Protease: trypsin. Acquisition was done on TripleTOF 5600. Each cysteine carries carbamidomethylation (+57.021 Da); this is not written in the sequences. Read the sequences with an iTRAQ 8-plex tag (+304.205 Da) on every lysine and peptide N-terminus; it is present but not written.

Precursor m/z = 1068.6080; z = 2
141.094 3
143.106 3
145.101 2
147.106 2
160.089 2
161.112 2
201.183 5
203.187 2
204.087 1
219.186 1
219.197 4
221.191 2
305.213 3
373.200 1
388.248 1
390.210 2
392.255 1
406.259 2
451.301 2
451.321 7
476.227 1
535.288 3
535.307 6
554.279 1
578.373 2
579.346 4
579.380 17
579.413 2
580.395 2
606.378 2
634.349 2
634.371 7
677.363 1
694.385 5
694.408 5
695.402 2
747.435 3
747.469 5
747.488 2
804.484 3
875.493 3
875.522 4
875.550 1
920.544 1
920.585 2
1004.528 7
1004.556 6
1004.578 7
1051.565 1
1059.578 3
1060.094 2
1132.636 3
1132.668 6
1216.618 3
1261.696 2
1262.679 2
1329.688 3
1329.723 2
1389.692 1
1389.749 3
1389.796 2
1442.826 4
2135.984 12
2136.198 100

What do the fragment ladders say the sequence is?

Charge 2+ and m/z 1068.6080 put the neutral mass of the precursor at 2135.201 Da.

Reading the y ions from the C-terminus, with water plus a proton (19.018) as the start:
y1 451.321: +432.303 = K(+304.21)
y? 579.380: +128.059 = a gap (could be Q, or A + G, in either order)
y? 694.408: +115.028 = a gap consistent with D
y? 920.585: +226.177 = a gap consistent with L/I + L/I
y? 1261.696: +341.111 = residues left unassigned
y? 1389.749: +128.053 = a gap (could be Q, or A + G, in either order)
Interval from the last y ion to the full peptide (MH+): 746.46 = residues left unassigned

Series: b; read from: N-terminus; start: a proton (1.007):
b1 406.259: +405.252 = T with the terminal +304.21
b2 535.307: +129.048 = E
b3 634.371: +99.064 = V
b4 747.469: +113.098 = L/I
b5 804.484: +57.015 = G
b6 875.522: +71.038 = A
b7 1004.556: +129.034 = E
b9 1216.618: +212.062 = a gap (could be D + P, in either order)

What the steps support is TEVLGAE{212.062}{226.177}{115.028}{128.059}K; they leave the rest open. Mass does not tell L from I, so L stands for either.

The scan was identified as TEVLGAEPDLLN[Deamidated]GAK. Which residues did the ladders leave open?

PD weighs 212.080, for the gap of 212.062.
LL weighs 226.168, for the gap of 226.177.
N[Deamidated] weighs 115.027, for the gap of 115.028.
GA weighs 128.059, for the gap of 128.059.
Total: 2135.194 Da calculated, 2135.201 Da from the precursor.

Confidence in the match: 99%
Ions assigned: 579.380 y3; 634.371 b3; 451.321 y1; 1004.556 b7; 535.307 b2; 694.408 y4; 747.469 b4; 1442.826 b11; 875.522 b6; 305.213 intact tag; 1216.618 b9; 1132.636 y8; 1059.578 precursor-H2O++; 1389.749 y11; 804.484 b5; 1060.094 precursor-NH3++; 406.259 b1; 1261.696 y9; 1329.723 b10; 920.585 y6; 606.378 a3